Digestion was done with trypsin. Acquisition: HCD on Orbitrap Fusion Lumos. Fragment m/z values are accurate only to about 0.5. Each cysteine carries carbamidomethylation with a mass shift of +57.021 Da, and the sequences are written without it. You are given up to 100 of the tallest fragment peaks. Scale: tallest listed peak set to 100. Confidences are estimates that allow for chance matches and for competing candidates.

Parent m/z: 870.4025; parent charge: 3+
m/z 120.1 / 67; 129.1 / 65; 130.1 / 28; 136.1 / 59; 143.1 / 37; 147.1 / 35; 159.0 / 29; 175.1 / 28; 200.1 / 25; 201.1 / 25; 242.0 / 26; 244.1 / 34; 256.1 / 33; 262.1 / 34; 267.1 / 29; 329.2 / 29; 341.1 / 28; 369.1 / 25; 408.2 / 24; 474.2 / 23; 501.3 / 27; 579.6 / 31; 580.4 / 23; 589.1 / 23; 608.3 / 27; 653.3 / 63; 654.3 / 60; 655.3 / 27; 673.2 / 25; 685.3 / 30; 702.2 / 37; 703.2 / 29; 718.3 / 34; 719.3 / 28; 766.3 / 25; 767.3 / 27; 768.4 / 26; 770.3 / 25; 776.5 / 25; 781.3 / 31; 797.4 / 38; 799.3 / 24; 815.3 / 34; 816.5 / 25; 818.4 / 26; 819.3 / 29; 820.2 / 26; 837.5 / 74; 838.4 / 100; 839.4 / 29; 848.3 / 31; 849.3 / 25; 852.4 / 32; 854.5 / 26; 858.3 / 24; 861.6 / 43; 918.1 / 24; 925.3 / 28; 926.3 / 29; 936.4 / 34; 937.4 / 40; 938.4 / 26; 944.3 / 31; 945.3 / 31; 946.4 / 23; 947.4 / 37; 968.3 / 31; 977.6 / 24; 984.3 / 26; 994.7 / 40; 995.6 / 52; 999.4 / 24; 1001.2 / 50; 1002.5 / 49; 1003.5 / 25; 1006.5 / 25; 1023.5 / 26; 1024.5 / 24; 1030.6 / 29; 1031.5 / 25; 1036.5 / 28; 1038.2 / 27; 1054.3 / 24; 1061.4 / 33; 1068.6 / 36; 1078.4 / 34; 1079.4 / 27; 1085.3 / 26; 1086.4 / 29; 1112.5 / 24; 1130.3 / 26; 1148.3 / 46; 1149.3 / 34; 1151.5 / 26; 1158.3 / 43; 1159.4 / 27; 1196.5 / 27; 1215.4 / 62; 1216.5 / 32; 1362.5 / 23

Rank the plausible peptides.
- EHTGNYLEGM[Oxidation]VFGPNQTEDLVDK | 99%

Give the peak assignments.
147.1 [y1], 262.1 [y2], 474.2 [y4], 589.1 [y5], 718.3 [y6], 819.3 [y7], 947.4 [y8], 1061.4 [y9], 1158.3 [y10], 1215.4 [y11], 608.3 [y11 2+], 1362.5 [y12], 267.1 [b2], 702.2 [b6], 815.3 [b7], 944.3 [b8], 1001.2 [b9], 501.3 [b9 2+], 1148.3 [b10], 1068.6 [b19 2+], 129.1 [y1-H2O], 685.3 [b6-NH3], 926.3 [b8-H2O], 984.3 [b9-NH3], 1130.3 [b10-H2O], 120.1 [imm F], 136.1 [imm Y], 1149.3 [b10 13C], 1159.4 [y10 13C], 1216.5 [y11 13C]

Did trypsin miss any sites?
None.